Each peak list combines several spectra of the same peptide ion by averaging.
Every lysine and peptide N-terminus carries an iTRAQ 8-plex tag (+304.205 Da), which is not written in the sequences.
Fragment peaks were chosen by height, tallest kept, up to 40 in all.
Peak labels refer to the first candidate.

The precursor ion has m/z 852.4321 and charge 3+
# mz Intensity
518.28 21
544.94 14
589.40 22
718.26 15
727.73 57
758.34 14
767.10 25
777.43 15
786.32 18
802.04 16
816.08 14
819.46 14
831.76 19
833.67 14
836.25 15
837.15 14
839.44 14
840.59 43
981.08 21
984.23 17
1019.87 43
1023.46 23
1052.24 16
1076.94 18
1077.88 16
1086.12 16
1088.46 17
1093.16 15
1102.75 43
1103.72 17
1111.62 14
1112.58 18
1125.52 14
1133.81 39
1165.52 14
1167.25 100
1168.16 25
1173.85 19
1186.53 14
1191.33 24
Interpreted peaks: y4 at 518.28; y5 at 589.40; y6 at 718.26; y7 at 819.46; y9 at 1023.46; y10 at 1186.53; y13^2 at 727.73; b7 at 1102.75; b11^2 at 767.10; b15^2 at 984.23; b16^2 at 1019.87; b17^2 at 1076.94; b18^2 at 1133.81; b19^2 at 1191.33; b7 iso1 at 1103.72
Peptide: EIPEDLTPGLYGFTEADLDR - high, 90%
PTMs: only the fixed ones
Elemental formula: C107[13C]7H175N26[15N]O39
Intensity explained: 43%
Residues whose order the peaks leave open: E1-T7, P8-L10, G12-F13

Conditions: The sample originates from Arabidopsis thaliana. MS2 fragmentation method: CID. Fragment tolerance: 0.5 m/z.